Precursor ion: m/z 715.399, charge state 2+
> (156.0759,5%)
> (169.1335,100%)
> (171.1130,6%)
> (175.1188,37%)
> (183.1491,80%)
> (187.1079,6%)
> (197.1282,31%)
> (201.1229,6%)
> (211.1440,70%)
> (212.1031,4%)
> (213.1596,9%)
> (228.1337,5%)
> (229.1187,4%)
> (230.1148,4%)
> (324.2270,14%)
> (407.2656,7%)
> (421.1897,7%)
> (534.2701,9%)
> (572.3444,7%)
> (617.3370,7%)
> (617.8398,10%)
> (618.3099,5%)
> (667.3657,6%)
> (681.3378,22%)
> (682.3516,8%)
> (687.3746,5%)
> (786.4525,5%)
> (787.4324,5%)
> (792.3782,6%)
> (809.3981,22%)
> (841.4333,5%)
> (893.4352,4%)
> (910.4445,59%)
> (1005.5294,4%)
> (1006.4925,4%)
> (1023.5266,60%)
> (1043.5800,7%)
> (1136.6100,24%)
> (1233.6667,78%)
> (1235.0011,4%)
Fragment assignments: 175.1188 y_1; 421.1897 y_3; 534.2701 y_4; 681.3378 y_5; 809.3981 y_6; 910.4445 y_7; 1023.5266 y_8; 1136.6100 y_9; 1233.6667 y_10; 617.3370 y_10++; 197.1282 b_2; 407.2656 b_4; 792.3782 y_6-NH3; 1006.4925 y_8-NH3; 169.1335 a_2; 183.1491 PL-CO internal; 211.1440 PL internal; 212.1031 TQ-H2O internal; 230.1148 TQ internal; 324.2270 PLL internal
Peptide candidates: {"PVPLLTQFLMDR": "99%"}
PTMs: none
Formula: C66H108N16O17S
Calculated monoisotopic mass: 1428.7799 Da
Backbone bonds with an ion: 9 of 11
Source protein: Probable cytosol aminopeptidase (pepA, Q1LJJ6)
Protein positions: 497-508
Taxon: Cupriavidus metallidurans
Order not fixed by the main ion series: P1-V2, M10-D11

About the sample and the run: The sample originates from Cupriavidus metallidurans CH34. The sample: medium: Tris-buffered mineral salt medium with sodium gluconate. Proteolysis was carried out with trypsin. MS2 spectra: HCD, acquired on Orbitrap Exploris 480.